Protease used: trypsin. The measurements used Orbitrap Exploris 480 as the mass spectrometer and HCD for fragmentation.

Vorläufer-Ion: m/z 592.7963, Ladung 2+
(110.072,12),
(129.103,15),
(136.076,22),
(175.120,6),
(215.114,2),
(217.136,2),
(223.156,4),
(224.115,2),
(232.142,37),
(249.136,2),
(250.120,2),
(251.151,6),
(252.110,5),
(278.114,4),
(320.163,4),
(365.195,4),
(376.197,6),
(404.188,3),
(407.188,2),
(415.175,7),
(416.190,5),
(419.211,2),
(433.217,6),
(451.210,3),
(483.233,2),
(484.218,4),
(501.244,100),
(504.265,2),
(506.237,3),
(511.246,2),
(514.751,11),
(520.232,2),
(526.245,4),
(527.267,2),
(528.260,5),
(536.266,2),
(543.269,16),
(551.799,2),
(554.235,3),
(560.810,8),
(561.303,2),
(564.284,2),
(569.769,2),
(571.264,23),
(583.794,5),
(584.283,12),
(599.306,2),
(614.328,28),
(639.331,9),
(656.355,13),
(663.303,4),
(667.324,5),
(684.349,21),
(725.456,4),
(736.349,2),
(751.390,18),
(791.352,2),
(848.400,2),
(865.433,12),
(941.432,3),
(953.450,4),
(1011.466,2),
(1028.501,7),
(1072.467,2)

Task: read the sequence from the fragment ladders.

In neutral form, the 2+ precursor at m/z 592.7963 has a mass of 1183.578 Da.

Reading from the C-terminal end, the y series starts at water plus a proton (19.018):
y1 175.120: +156.102 = R
y2 232.142: +57.022 = G
y4 404.188: +172.046 = possibly D + G
y5 501.244: +97.056 = P
y6 614.328: +113.084 = L/I
y7 751.390: +137.062 = H
y8 865.433: +114.043 = N
y9 1028.501: +163.068 = Y
From the final y ion to the full peptide (MH+): 156.08 = possibly R, or G + V

b ions: N-terminus first, starting mass one proton (1.007):
b? 320.163: +319.156 = possibly R + Y
b? 571.264: +251.101 = possibly H + N
b? 684.349: +113.085 = L/I
b? 953.450: +269.101 = a gap (residues unknown)
Gap between the last b ion and the whole peptide (MH+, less water): 213.12 = possibly G + R, or N + V

So far the sequence reads [gap 156.08]YNHLP[gap 172.046]GR, with masses in place of the unread parts. I and L are not distinguished.

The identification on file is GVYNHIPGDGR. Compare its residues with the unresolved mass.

GV weighs 156.090, for the gap of 156.08.
GD weighs 172.048, for the gap of 172.046.
Calculated mass 1183.573 Da; observed 1183.578 Da.

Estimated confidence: 99%
Marked peaks:
y1: 175.120
y2: 232.142
y4: 404.188
y5: 501.244
y6: 614.328
y7: 751.390
y7++: 376.197
y8: 865.433
y8++: 433.217
y9: 1028.501
y9++: 514.751
y10++: 564.284
b3: 320.163
b5: 571.264
b6: 684.349
b9: 953.450
y2-NH3: 215.114
y5-H2O: 483.233
y5-NH3: 484.218
y8-NH3: 848.400
y9-NH3: 1011.466
y9-NH3++: 506.237
b4-H2O: 416.190
b5-NH3: 554.235
b6-NH3: 667.324
a2: 129.103
a5: 543.269
a6: 656.355
precursor-H2O++: 583.794
precursor-NH3++: 584.283
int HI-CO: 223.156
int NH-CO: 224.115
int YN-CO: 250.120
int HI: 251.151
int NH: 252.110
int YN: 278.114
int NHI: 365.195
int YNH: 415.175
int YNHI: 528.260
imm H: 110.072
imm Y: 136.076